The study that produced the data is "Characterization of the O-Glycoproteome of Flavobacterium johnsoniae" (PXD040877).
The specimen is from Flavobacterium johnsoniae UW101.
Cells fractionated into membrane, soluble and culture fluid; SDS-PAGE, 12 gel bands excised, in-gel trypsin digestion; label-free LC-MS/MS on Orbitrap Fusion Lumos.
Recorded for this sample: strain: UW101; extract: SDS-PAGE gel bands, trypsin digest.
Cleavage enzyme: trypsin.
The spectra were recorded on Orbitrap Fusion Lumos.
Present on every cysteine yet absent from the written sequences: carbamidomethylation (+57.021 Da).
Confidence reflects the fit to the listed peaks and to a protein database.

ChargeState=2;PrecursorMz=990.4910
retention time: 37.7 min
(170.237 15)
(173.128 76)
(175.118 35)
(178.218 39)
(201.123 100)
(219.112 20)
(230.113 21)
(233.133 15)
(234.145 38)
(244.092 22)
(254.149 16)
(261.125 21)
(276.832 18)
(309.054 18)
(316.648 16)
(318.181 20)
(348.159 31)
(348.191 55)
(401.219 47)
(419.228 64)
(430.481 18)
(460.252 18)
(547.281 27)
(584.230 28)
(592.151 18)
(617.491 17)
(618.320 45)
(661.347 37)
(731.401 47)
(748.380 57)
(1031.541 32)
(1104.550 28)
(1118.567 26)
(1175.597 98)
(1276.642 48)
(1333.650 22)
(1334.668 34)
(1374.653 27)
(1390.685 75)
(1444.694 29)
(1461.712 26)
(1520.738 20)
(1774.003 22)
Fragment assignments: 175.118 = y1, 460.252 = y4, 547.281 = y5, 618.320 = y6, 731.401 = y7, 1031.541 = y10, 1118.567 = y11, 1175.597 = y12, 1276.642 = y13, 1390.685 = y14, 201.123 = b2, 348.159 = b3, 173.128 = a2, 230.113 = internal-ASA, 233.133 = internal-M[Oxidation]L-CO, 244.092 = internal-EN, 261.125 = internal-M[Oxidation]L
Call: LSM[Oxidation]LENTGSSNVLASAVDR
Confidence: fairly confident
Close rivals: none found
Mods: oxidation on M3
Formula: C80H138N24O32S
Theoretical neutral mass: 1978.9630 Da
Precursor mass error: +2.3 ppm
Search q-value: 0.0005
Source protein: SusC-like TonB-dependent receptor (Fjoh_1213, A5FKM4)
Position in protein: 976-994